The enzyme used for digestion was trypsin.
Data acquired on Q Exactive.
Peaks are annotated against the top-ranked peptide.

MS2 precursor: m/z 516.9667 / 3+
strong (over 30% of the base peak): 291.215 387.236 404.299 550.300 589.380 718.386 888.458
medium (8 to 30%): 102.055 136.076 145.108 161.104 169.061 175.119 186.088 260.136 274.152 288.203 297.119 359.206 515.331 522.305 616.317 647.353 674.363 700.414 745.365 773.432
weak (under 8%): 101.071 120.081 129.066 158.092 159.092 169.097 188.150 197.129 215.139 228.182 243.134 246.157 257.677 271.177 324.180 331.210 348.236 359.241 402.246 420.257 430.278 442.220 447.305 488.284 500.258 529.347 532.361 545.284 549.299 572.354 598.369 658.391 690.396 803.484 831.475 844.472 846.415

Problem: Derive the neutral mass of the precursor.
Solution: 1547.878 Da, calculated as (m/z − 1.00728) × 3.

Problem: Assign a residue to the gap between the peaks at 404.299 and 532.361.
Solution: A difference of 128.062 is observed; it matches glutamine (Q), residue mass 128.059.

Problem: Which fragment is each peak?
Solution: 101.071 Q immonium, 102.055 E immonium, 136.076 Y immonium, 145.108 cleaved tag, 158.092 internal GQ-CO, 169.097 internal PA, 186.088 internal GQ, 215.139 internal LE-CO, 243.134 internal LE, 246.157 a1, 274.152 b1, 291.215 y1, 359.241 a2, 387.236 b2, 404.299 y2, 515.331 y3-NH3, 522.305 a3, 532.361 y3, 550.300 b3, 572.354 y4-NH3, 589.380 y4, 647.353 b4, 690.396 a5, 700.414 y5-H2O, 718.386 b5, 803.484 a6, 831.475 b6

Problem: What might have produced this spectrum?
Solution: [iTRAQ4plex]-ELYPALEGQLK[iTRAQ4plex]
Certainty: very strong, 99%
Not ruled out: none